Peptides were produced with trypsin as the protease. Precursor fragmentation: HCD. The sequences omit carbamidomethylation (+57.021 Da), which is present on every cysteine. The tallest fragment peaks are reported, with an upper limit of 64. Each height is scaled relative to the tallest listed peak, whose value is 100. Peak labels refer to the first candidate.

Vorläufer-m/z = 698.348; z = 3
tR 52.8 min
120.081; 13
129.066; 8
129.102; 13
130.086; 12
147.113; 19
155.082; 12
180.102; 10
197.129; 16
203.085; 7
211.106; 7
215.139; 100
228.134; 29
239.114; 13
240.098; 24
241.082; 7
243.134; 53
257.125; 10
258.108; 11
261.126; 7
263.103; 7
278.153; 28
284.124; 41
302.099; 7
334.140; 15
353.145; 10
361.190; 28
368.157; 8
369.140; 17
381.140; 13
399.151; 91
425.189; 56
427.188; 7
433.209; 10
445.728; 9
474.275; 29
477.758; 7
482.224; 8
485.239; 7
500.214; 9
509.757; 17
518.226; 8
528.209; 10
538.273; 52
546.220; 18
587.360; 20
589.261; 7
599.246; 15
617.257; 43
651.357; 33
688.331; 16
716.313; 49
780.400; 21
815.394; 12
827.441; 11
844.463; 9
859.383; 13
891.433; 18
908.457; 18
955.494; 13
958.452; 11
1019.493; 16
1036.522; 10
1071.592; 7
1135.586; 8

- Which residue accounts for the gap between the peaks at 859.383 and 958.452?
  Peak-to-peak difference 99.069; matches valine (V), residue mass 99.068.

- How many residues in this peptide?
  Its length is 18 residues.

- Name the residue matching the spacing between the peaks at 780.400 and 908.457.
  The two peaks differ by 128.057; this matches glutamine (Q), residue mass 128.059.

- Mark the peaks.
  {"immonium F": 120.081, "y1-H2O": 129.102, "y1-NH3": 130.086, "y1": 147.113, "PG internal": 155.082, "a2": 215.139, "VQ internal": 228.134, "QE-H2O internal": 240.098, "b2": 243.134, "QQ internal": 257.125, "QE internal": 258.108, "y2-NH3": 261.126, "DF internal": 263.103, "y2": 278.153, "EPG internal": 284.124, "GED internal": 302.099, "DFA internal": 334.140, "y3-CH4SO": 361.190, "PGED internal": 399.151, "y3": 425.189, "DFAV internal": 433.209, "y7-H2O 2+": 445.728, "y4-CH4SO": 474.275, "VQQE internal": 485.239, "y8-H2O 2+": 509.757, "y4": 538.273, "PGEDF internal": 546.220, "y5-CH4SO": 587.360, "PGEDFA internal": 617.257, "y5": 651.357, "y6": 780.400, "y7-CH4SO": 844.463, "b8": 859.383, "y7-NH3": 891.433, "y7": 908.457, "b9": 958.452, "y8-NH3": 1019.493, "y8": 1036.522, "y9-CH4SO": 1071.592, "y9": 1135.586}

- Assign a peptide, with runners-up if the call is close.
  LEPGEDFAVVQQEIIM(+15.99)MK, 95%

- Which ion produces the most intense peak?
  The ion observed at m/z 215.139 is a2. It represents the first 2 residues (LE), charge 1+, minus CO.

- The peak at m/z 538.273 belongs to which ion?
  Ion: y4. m/z: 538.273. Corresponds to the last 4 residues (IMMK), charge 1+.